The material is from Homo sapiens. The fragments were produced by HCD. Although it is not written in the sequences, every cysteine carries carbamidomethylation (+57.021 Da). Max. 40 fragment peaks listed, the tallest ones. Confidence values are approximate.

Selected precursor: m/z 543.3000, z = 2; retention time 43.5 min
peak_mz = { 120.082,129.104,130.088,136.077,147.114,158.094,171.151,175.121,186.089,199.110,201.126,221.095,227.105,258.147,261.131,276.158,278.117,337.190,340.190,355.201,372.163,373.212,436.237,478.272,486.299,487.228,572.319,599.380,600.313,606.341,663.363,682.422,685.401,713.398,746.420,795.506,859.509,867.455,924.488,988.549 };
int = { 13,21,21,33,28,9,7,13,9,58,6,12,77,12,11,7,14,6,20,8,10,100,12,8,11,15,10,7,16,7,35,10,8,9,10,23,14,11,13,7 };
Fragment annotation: 147.11 is y1; 276.16 is y2; 373.21 is y3; 486.30 is y4; 599.38 is y5; 746.42 is y6; 859.51 is y7; 988.55 is y8; 227.11 is b2; 340.19 is b3; 487.23 is b4; 600.31 is b5; 713.40 is b6; 129.10 is y1-H2O; 130.09 is y1-NH3; 258.15 is y2-H2O; 355.20 is y3-H2O; 682.42 is y6-CH4SO; 795.51 is y7-CH4SO; 199.11 is a2; 572.32 is a5; 685.40 is a6; 261.13 is int LM(ox)
Possible sequences:
  PELM(ox)LLPEK [90%]
Mods: oxidation on M4 | Elemental formula: C49H84N10O15S | Calculated mass: 1084.5838 Da | Share of listed intensity explained: 70% | Source protein: Ubiquitin thioesterase otulin (OTULIN, Q96BN8) | Location: 152-160 | Measured neutral mass: 1084.585 Da | Residues the ladder does not order: none